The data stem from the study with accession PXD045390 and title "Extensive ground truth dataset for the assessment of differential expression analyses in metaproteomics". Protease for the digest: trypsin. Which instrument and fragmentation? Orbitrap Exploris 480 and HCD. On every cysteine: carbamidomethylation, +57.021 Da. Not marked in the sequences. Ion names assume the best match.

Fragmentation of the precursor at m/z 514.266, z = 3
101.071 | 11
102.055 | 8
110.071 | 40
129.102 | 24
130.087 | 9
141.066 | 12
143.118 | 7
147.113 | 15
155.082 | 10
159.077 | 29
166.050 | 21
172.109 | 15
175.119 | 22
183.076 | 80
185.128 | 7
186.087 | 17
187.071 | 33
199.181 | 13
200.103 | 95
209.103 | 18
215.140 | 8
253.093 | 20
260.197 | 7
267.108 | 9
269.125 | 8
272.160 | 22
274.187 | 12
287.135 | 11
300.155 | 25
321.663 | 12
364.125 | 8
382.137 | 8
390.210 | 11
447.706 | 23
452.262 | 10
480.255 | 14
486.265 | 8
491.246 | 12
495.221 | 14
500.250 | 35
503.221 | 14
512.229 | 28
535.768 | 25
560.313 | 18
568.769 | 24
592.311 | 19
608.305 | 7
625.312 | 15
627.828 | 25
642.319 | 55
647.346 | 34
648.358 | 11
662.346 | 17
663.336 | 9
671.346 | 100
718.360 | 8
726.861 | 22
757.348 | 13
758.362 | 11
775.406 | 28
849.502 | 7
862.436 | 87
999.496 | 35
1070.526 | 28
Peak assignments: 175.119 y1+ +R, 390.210 y3+ +NT, 560.313 y5+ +GI, 647.346 y6+ +S, 775.406 y7+ +Q, 862.436 y8+ +S, 999.496 y9+ +H, 500.250 y9++, 1070.526 y10+ +A, 535.768 y10++, 592.311 y11++ +I, 627.828 y12++ +A, 671.346 y13++ +S, 200.103 b2+ +AQ, 287.135 b3+ +S, 491.246 b10++, 486.265 y4-NH3+, 662.346 y13-H2O++, 726.861 y14-NH3++, 183.076 b2-NH3+, 269.125 b3-H2O+, 172.109 a2+, 141.066 SA-H2O internal, 159.077 SA internal, 185.128 AI internal, 209.103 AH internal, 272.160 SAI internal, 101.071 immonium Q, 110.071 immonium H
Candidate: AQSAIAHSQSGINTR
Estimated probability: 0.99
Elemental formula: C62H105N23O23 | Theoretical neutral mass: 1539.7754 Da | Intensity explained: 62% | Bond coverage: 11 of 14